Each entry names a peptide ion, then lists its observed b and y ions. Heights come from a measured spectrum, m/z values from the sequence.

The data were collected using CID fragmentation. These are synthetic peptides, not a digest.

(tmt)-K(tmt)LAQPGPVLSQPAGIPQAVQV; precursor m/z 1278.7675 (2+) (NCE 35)
587.428 7 b1
641.362 53 y6
700.512 8 b2
725.463 3 b10++
754.446 3 y7
771.549 23 b3
789.493 23 b11++
811.467 2 y8
873.538 5 b13++
882.504 3 y9
899.608 61 b4
902.048 22 b14++
958.590 61 b15++
979.557 29 y10
996.661 2 b5
1007.117 2 b16++
1053.682 9 b6
1071.146 11 b17++
1106.665 10 b18++
1107.616 10 y11
1150.735 3 b7
1156.199 34 b19++
1194.648 4 y12
1220.228 30 b20++
1249.803 16 b8
1362.887 17 b9
1449.919 15 b10
1503.853 2 y15
1560.874 4 y16
1577.978 60 b11
1657.927 21 y17
1746.068 10 b13
1785.986 2 y18
1803.089 5 b14
1916.173 100 b15

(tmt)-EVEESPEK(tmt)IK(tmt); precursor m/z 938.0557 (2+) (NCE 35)
359.213 33 b1
376.276 44 y1
458.281 24 b2
489.360 20 y2
536.860 9 y5++
580.376 33 y6++
587.324 50 b3
644.897 24 y7++
693.879 56 b8++
709.419 9 y8++
716.366 100 b4
750.422 49 b9++
758.953 68 y9++
803.398 75 b5
846.618 48 y3
900.451 9 b6
975.660 9 y4
1029.494 34 b7
1072.713 93 y5
1159.745 86 y6
1288.788 44 y7
1386.752 25 b8
1417.830 25 y8
1499.836 37 b9
1516.899 21 y9

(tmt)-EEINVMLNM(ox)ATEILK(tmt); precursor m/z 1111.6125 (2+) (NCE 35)
359.213 13 b1
376.276 57 y1
488.255 47 b2
489.360 40 y2
601.339 37 b3
602.444 37 y3
639.370 7 y9++
715.382 80 b4
731.486 23 y4
754.425 3 y11++
814.451 100 b5
832.534 30 y5
903.571 37 y6
932.510 3 y14++
945.491 97 b6
1050.607 20 y7
1058.575 93 b7
1164.650 33 y8
1172.618 40 b8
1277.734 30 y9
1319.654 13 b9
1390.691 13 b10
1408.774 50 y10
1491.739 7 b11
1507.843 13 y11
1620.781 13 b12
1621.885 27 y12
1733.865 17 b13
1734.969 20 y13
1846.949 27 b14
1864.012 7 y14

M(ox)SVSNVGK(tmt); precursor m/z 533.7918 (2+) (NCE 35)
235.075 10 b2
334.143 19 b3
367.224 2 y5++
376.276 31 y1
416.758 3 y6++
421.175 7 b4
433.297 100 y2
460.274 5 y7++
634.286 37 b6
646.409 12 y4
691.308 3 b7
733.441 39 y5
832.509 7 y6
919.541 2 y7

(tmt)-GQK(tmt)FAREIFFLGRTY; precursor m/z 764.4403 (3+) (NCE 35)
283.129 4 y2
287.192 4 b1
386.758 7 b3++
415.250 4 b2
439.230 4 y3
460.292 11 b4++
495.810 7 b5++
496.251 15 y4
573.861 37 b6++
609.336 15 y5
638.382 56 b7++
651.354 22 y10++
686.872 37 y11++
694.924 100 b8++
756.404 7 y6
768.459 26 b9++
772.508 4 b3
841.993 67 b10++
898.535 48 b11++
903.472 30 y7
919.577 15 b4
927.046 33 b12++
939.035 11 y13++
990.614 11 b5
1003.065 7 y14++
1016.556 33 y8
1145.599 37 y9
1146.715 30 b6
1372.737 11 y11

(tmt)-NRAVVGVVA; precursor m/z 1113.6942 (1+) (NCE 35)
344.213 4 b1
500.314 20 b2
543.350 3 y6
571.351 7 b3
670.420 13 b4
769.488 16 b5
770.488 21 y8
826.510 40 b6
925.578 48 b7
1024.646 100 b8

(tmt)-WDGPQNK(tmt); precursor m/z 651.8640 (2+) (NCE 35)
376.276 6 y1
416.250 11 b1
490.319 7 y2
531.276 96 b2
588.298 8 b3
618.377 7 y3
715.430 10 y4
772.451 100 y5
813.409 4 b5
887.478 18 y6
927.452 5 b6

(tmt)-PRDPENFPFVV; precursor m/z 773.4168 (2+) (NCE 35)
412.727 2 b5++
461.276 8 y4
469.748 4 b6++
483.324 2 b2
543.282 20 b7++
591.809 22 b8++
598.351 40 b3
608.344 5 y5
610.309 1 y10++
665.343 82 b9++
695.404 3 b4
714.877 100 b10++
722.387 2 y6
824.446 5 b5
938.489 7 b6
948.483 15 y8
1085.558 23 b7
1329.679 3 b9

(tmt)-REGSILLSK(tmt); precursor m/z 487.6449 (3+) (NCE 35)
193.639 1 b1++
258.161 3 b2++
286.671 2 b3++
288.700 1 y3++
330.187 15 b4++
345.242 33 y4++
376.276 27 y1
386.271 29 b1
401.784 14 y5++
443.271 61 b6++
445.300 4 y6++
463.308 100 y2
473.810 4 y7++
499.813 35 b7++
543.329 14 b8++
572.335 2 b3
576.392 57 y3
659.367 2 b4
689.476 14 y4
772.451 11 b5
802.560 3 y5
885.536 11 b6
946.613 2 y7
998.620 1 b7

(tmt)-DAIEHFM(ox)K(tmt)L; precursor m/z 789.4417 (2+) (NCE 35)
345.197 32 b1
416.234 25 b2
460.765 2 y5++
471.748 7 b6++
489.360 16 y2
529.318 40 b3
545.265 2 b7++
581.828 1 y7++
617.347 15 y8++
636.395 11 y3
658.361 100 b4
723.894 35 b8++
795.420 27 b5
920.523 40 y5
942.488 24 b6
1049.565 25 y6
1089.524 6 b7
1162.649 8 y7
1233.686 20 y8

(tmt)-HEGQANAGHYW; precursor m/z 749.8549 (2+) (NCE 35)
367.229 4 b1
368.160 5 y2
376.698 2 b5++
433.720 2 b6++
469.238 4 b7++
496.272 6 b2
497.749 6 b8++
505.219 5 y3
553.293 5 b3
562.241 3 y4
566.744 100 y10++
633.278 30 y5
647.810 73 b10++
681.352 6 b4
818.358 3 y7
866.432 9 b6
937.469 15 b7
994.490 26 b8
1003.438 5 y9
1131.549 7 b9
1132.481 5 y10

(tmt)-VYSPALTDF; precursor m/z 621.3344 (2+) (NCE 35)
281.113 38 y2
329.239 5 b1
382.161 45 y3
492.302 25 b2
495.245 18 y4
566.282 3 y5
579.334 30 b3
663.335 18 y6
747.424 40 b5
750.367 8 y7
860.508 100 b6
913.430 3 y8
961.556 90 b7
1076.583 25 b8

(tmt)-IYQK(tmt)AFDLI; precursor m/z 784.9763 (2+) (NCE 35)
343.254 3 b1
496.321 4 b4++
506.318 2 b2
531.839 3 b5++
532.321 1 y7++
605.373 7 b6++
613.853 2 y8++
634.376 1 b3
662.887 100 b7++
719.429 23 b8++
935.576 2 y6
1063.635 2 y7
1226.698 5 y8

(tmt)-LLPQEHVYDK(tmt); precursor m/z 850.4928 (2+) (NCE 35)
343.254 34 b1
376.276 60 y1
456.338 58 b2
474.279 2 b6++
491.303 8 y2
510.272 2 y6++
574.301 1 y7++
605.345 3 b8++
622.827 16 y8++
654.366 31 y3
662.859 3 b9++
679.369 17 y9++
681.450 6 b4
753.434 17 y4
810.492 25 b5
890.493 25 y5
947.551 14 b6
1019.536 8 y6
1046.620 13 b7
1147.594 2 y7
1209.683 6 b8
1244.647 100 y8
1324.710 55 b9
1357.731 15 y9